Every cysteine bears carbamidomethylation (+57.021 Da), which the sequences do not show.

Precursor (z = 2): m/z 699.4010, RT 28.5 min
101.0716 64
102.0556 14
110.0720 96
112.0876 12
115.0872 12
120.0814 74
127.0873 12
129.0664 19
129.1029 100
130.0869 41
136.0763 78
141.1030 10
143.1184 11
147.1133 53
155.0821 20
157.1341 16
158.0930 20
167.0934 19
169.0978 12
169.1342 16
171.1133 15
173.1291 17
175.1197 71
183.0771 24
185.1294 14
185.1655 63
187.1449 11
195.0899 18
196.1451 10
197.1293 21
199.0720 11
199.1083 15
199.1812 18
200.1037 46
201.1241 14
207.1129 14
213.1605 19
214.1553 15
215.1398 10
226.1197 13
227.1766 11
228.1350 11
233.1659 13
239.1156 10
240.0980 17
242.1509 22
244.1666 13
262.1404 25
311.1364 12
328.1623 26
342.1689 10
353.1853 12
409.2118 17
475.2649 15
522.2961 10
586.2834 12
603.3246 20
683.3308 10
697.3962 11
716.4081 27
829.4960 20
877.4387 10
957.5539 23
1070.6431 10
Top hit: AQQIQLLQSNVR
Match probability: 0.99
Could also be: none
Molecular formula: C59H104N20O19
Monoisotopic mass: 1396.7787 Da
Backbone bonds with an ion: 8 of 11
Species: Cavia porcellus
Residues the ladder does not order: A1-Q2, S9-V11
What each peak is: 175.1197: y1, 101.0716: Imm-Q, 200.1037: b2, 716.4081: y6, 328.1623: b3, 183.0771: b2-NH3, 957.5539: y8, 158.0930: y1-NH3, 603.3246: y5, 829.4960: y7, 475.2649: y4, 112.0876: Imm-R-NH3, 311.1364: b3-NH3, 1070.6431: y9

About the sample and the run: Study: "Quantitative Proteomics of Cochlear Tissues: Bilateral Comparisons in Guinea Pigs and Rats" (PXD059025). The study covers Rattus norvegicus and Cavia porcellus. Recorded for this sample: run type: fraction series; material: cochlea (whole tissue); health: healthy; extract: SDS-PAGE in-gel trypsin digest; fraction: gel slice 4. The digest was prepared with trypsin. Data were collected with HCD fragmentation on Q Exactive.